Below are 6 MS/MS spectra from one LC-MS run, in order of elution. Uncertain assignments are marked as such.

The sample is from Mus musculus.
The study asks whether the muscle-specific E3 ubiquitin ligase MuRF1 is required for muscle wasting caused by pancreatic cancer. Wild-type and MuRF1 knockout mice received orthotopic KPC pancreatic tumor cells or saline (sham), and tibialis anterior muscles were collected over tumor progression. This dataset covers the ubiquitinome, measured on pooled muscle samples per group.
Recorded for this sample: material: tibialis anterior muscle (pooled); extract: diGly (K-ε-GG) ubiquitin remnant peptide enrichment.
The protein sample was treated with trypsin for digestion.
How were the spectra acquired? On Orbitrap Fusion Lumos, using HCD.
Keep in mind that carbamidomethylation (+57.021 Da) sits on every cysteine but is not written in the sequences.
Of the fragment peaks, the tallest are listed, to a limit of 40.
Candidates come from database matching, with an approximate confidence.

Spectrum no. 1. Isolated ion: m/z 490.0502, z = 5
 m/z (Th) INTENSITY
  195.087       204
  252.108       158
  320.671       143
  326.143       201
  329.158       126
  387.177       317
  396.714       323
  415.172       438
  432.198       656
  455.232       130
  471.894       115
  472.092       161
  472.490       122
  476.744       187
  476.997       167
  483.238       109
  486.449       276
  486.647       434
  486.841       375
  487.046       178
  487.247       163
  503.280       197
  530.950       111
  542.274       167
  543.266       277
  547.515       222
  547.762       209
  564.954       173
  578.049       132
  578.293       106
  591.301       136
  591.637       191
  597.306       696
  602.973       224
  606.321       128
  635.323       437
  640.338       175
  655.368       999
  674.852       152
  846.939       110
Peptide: HGGYKPTDK(gg)HKTDLNHENLK (tentative); HGGYK(gg)PTDKHKTDLNHENLK (tentative)
Identified fragments, assuming the first: 195.087 = b2, 252.108 = b3, 320.671 = y5²⁺, 387.177 = a4, 415.172 = b4, 455.232 = b11³⁺, 483.238 = y8-NH3²⁺, 486.449 = p-H2O⁵⁺, 486.647 = p-NH3⁵⁺, 503.280 = y4, 530.950 = y12³⁺, 542.274 = y9²⁺, 543.266 = b5, 564.954 = b14³⁺, 597.306 = y10-H2O²⁺, 602.973 = b15³⁺, 606.321 = y10²⁺, 635.323 = y15³⁺, 640.338 = y5, 674.852 = y11²⁺, 846.939 = b14²⁺

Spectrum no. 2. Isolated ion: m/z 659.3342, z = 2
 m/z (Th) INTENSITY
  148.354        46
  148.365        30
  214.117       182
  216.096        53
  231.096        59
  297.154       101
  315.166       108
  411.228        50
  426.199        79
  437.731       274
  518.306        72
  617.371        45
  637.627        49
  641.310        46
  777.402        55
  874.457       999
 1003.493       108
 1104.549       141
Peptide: VNTEPCVK(gg)TR (confident)
Chemical formula: C53H92N18O19S
Monoisotopic mass: 1316.6507 Da
Mass error: +2.4 ppm
Explained intensity: 91%
Backbone bonds with an ion: 6 of 9
Stretches of unproven order: V1-N2, K8-R10
Identified fragments: 214.117 = b2, 216.096 = internal-NT, 231.096 = internal-TE, 297.154 = b3-H2O, 315.166 = b3, 426.199 = b4-H2O, 437.731 = y6²⁺, 518.306 = y3, 617.371 = y4, 777.402 = y5, 874.457 = y6, 1003.493 = y7, 1104.549 = y8

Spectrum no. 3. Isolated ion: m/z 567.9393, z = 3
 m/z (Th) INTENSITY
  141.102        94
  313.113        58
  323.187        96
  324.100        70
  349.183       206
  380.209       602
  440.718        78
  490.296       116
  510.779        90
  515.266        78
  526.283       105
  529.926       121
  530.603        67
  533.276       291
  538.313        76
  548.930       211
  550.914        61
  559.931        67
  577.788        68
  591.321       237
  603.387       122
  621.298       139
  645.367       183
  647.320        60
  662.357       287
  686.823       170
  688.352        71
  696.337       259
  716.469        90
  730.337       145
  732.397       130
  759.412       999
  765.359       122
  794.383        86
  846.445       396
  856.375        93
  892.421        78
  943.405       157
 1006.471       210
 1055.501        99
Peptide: KSMSVYCSPAK(gg)SSR (confident)
Chemical formula: C69H116N22O24S2
Monoisotopic mass: 1700.7974 Da
Mass error: -0.8 ppm
Explained intensity: 58%
Backbone bonds with an ion: 7 of 13
Stretches of unproven order: K1-V5, S12-R14
Identified fragments: 324.100 = internal-YC, 349.183 = y3, 380.209 = y6²⁺, 515.266 = b5-H2O, 533.276 = b5, 591.321 = y4, 662.357 = y5, 696.337 = b6, 759.412 = y6, 846.445 = y7, 856.375 = b7, 943.405 = b8, 1006.471 = y8

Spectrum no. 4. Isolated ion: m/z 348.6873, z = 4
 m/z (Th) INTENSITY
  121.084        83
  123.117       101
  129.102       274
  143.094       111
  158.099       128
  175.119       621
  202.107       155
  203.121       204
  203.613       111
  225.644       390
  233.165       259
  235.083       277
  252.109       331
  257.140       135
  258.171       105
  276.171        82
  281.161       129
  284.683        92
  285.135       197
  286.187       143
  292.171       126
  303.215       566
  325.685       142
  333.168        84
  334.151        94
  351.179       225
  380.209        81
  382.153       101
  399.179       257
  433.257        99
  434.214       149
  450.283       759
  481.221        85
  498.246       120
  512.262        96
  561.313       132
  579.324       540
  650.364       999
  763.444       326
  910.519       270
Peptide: MVNHFIAEFKR (confident)
Chemical formula: C64H98N18O15S
Monoisotopic mass: 1390.7180 Da
Mass error: +1.5 ppm
Explained intensity: 74%
Backbone bonds with an ion: 7 of 10
Stretches of unproven order: M1-H4
Identified fragments: 175.119 = y1, 203.121 = a2, 225.644 = y3²⁺, 252.109 = internal-NH, 257.140 = internal-HF-CO, 276.171 = internal-FK, 281.161 = y4-H2O²⁺, 285.135 = internal-HF, 286.187 = y2-NH3, 303.215 = y2, 325.685 = y5²⁺, 351.179 = internal-VNH, 399.179 = internal-NHF, 433.257 = y3-NH3, 450.283 = y3, 498.246 = internal-VNHF, 512.262 = internal-NHFI, 561.313 = y4-H2O, 579.324 = y4, 650.364 = y5, 763.444 = y6, 910.519 = y7

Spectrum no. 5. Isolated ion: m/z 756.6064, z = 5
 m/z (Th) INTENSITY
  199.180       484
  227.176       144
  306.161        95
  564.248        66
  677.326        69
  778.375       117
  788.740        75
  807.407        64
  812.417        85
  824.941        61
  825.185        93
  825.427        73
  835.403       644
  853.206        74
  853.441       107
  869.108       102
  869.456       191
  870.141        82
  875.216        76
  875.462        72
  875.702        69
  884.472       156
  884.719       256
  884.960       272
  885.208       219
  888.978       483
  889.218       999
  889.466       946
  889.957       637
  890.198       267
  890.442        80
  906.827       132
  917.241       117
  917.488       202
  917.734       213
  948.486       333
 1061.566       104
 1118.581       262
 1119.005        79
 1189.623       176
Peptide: LLASIDIDHTQYKFGHTKVFFKAGLLGTLEEMR (fairly confident)
Chemical formula: C174H272N44O48S
Monoisotopic mass: 3777.9916 Da
Mass error: +1.1 ppm
Explained intensity: 30%
Backbone bonds with an ion: 10 of 32
Stretches of unproven order: A3-K22, M32-R33
Identified fragments: 199.180 = a2, 227.176 = b2, 306.161 = y2, 564.248 = y4, 677.326 = y5, 778.375 = y6, 835.403 = y7, 906.827 = b24³⁺, 948.486 = y8, 1061.566 = y9, 1118.581 = y10, 1189.623 = y11

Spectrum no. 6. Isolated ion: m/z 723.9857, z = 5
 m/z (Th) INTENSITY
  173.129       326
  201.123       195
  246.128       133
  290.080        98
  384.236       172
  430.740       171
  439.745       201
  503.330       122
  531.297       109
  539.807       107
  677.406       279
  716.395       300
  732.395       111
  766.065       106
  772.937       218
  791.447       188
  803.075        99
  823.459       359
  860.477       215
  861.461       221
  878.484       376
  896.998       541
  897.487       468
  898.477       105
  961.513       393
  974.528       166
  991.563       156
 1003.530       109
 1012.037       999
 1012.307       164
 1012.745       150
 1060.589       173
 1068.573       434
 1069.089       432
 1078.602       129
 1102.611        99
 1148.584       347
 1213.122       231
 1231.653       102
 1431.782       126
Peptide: LRNPPVNSLSLECLTEFTISLEKLENDKSIR (confident)
Chemical formula: C157H263N43O52S
Monoisotopic mass: 3614.8978 Da
Mass error: -1.6 ppm
Explained intensity: 84%
Backbone bonds with an ion: 20 of 30
Stretches of unproven order: L1-N3, P4-V6, S20-L21, L24-E25, N26-D27, K28-R31
Identified fragments: 173.129 = internal-SL-CO, 201.123 = internal-SL, 290.080 = internal-EC, 384.236 = b3, 430.740 = b8-H2O²⁺, 439.745 = b8²⁺, 503.330 = y4, 531.297 = b10-NH3²⁺, 539.807 = b10²⁺, 677.406 = b6, 716.395 = y12²⁺, 732.395 = y6, 766.065 = y19³⁺, 772.937 = y13²⁺, 791.447 = b7, 823.459 = y14²⁺, 860.477 = b8-H2O, 861.461 = b8-NH3, 878.484 = b8, 896.998 = y15²⁺, 961.513 = y16²⁺, 974.528 = y8, 991.563 = b9, 1003.530 = y17-NH3²⁺, 1012.037 = y17²⁺, 1060.589 = b10-H2O, 1068.573 = y18²⁺, 1078.602 = b10, 1102.611 = y9, 1148.584 = y19²⁺, 1213.122 = y20²⁺, 1231.653 = y10, 1431.782 = y12